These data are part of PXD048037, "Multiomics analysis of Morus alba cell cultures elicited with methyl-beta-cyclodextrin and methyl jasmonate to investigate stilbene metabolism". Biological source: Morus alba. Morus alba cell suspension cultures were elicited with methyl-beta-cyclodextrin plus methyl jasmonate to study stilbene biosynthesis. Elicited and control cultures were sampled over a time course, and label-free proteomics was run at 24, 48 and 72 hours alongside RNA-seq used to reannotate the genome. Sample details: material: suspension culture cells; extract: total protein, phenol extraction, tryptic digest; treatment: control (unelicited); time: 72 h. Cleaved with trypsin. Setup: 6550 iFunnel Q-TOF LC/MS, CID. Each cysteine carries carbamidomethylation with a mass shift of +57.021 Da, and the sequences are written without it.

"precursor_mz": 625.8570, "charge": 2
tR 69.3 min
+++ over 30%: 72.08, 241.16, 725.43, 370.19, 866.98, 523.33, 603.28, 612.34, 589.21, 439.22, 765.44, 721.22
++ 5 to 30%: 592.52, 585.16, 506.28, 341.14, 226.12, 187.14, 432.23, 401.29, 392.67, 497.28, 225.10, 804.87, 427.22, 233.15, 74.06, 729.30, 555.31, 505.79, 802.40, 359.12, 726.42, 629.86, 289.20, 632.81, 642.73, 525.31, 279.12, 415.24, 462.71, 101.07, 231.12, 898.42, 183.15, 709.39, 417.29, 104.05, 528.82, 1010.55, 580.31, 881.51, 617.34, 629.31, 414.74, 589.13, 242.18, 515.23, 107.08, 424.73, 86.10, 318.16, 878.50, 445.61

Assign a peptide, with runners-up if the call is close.
(fo)-IVEGVLSHQLK (90%)

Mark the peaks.
ion	m/z
immonium V	72.08
immonium L/I	86.10
b2	241.16
y2-18	242.18
b3	370.19
b4	427.22
b8(2+)	432.23
y9(2+)	505.79
y4	525.31
y10(2+)	555.31
y5	612.34
parent-17(2+)	617.34
y6	725.43
y8	881.51
y9	1010.55

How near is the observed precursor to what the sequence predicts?
With a calculated m/z of 625.8588, the error comes to -2.9 ppm.